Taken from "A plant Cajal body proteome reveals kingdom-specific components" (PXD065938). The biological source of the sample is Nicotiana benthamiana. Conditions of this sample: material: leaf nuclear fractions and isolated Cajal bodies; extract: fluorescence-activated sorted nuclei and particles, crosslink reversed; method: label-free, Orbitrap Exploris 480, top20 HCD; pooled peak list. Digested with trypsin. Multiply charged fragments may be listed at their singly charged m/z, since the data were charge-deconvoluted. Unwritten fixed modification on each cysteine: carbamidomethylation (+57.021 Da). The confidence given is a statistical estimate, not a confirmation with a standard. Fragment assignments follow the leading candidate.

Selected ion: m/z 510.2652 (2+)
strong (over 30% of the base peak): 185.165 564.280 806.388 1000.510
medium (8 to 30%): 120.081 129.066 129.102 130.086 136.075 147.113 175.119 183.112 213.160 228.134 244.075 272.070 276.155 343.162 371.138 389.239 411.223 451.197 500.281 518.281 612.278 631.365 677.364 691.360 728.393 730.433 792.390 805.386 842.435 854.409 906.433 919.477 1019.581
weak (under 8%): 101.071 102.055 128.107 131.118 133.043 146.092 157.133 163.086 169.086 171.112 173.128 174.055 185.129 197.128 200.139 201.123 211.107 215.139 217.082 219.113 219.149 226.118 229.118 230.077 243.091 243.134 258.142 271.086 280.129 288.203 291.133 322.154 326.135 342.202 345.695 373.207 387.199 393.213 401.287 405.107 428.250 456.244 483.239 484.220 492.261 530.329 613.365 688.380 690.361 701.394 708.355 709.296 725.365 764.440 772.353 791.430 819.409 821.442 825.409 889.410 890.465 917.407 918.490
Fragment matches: y1 (175.119) | y2 (322.154) | y3 (451.197) | y4 (564.280) | y5 (677.364) | y6 (792.390) | y7 (906.433) | b2 (228.134) | b3 (343.162) | b4 (456.244) | y3-CH4SO (387.199) | y4-CH4SO (500.281) | y5-CH4SO (613.365) | y6-CH4SO (728.393) | y7-CH4SO (842.435) | y7-NH3 (889.410) | b2-NH3 (211.107) | b3-NH3 (326.135) | a2 (200.139) | a4 (428.250) | immonium E (102.055)
Top candidate: LNDILEM(+15.99)R, confident, 98%
Chemical formula: C42H74N12O15S; Theoretical neutral mass: 1018.5117 Da; Error: +4.0 ppm; Matched intensity: 26%; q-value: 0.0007; Measured neutral mass: 1018.516 Da; Order not shown by the fragments: none
Apparently also in the isolation window: QCVLELEK/2 at m/z 509.77, with y1 (147.113) | y2 (276.155) | y3 (389.239) | y4 (518.281) | y5 (631.365) | y6 (730.433) | y7 (890.465)